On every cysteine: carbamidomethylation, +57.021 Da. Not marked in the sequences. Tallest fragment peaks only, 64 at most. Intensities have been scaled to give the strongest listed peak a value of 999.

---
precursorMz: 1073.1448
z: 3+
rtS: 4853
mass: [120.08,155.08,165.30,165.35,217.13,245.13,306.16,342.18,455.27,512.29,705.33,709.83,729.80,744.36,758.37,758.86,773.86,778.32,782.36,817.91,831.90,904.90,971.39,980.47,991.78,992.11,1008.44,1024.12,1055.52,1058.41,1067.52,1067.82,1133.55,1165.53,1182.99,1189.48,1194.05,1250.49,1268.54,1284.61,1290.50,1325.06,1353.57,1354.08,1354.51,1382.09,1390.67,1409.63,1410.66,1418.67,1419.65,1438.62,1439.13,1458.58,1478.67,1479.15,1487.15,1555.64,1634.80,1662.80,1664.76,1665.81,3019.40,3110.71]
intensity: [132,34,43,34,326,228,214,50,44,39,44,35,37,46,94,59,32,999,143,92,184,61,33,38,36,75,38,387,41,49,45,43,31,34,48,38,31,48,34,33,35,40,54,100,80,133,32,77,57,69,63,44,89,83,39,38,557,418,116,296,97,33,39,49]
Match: FPPLGGGGGIGYEANPGVPPATMSGSMMGSDMR with a sodium ion in place of a proton (+21.982 Da); the site is not settled
How sure: low
Labelled peaks: 120.08 [imm(F)] | 155.08 [PG internal] | 217.13 [a2] | 245.13 [b2] | 306.16 [y2] | 342.18 [b3] | 455.27 [b4] | 512.29 [b5] | 729.80 [y14^2] | 778.32 [y15^2] | 904.90 [y18^2] | 971.39 [y9] | 1024.12 [y32^3] | 1055.52 [b12-H2O] | 1058.41 [y10] | 1182.99 [y23^2] | 1290.50 [y12] | 1325.06 [y27^2] | 1353.57 [y28^2] | 1354.08 [y28^2 M+1] | 1382.09 [y29^2] | 1409.63 [b15] | 1438.62 [y30^2] | 1439.13 [y30^2 M+1] | 1458.58 [y14] | 1487.15 [y31^2] | 1555.64 [y15] | 1634.80 [a18] | 1662.80 [b18]

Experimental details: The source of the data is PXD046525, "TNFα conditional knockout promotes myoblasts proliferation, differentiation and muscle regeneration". The biological material was derived from Mus musculus. Recorded for this sample: material: primary myoblasts; genotype: floxed control (Tnf flox); time: 2 days differentiation; extract: nuclear protein fraction. The digest was prepared with trypsin. How were the spectra acquired? On Orbitrap Exploris 480, using HCD.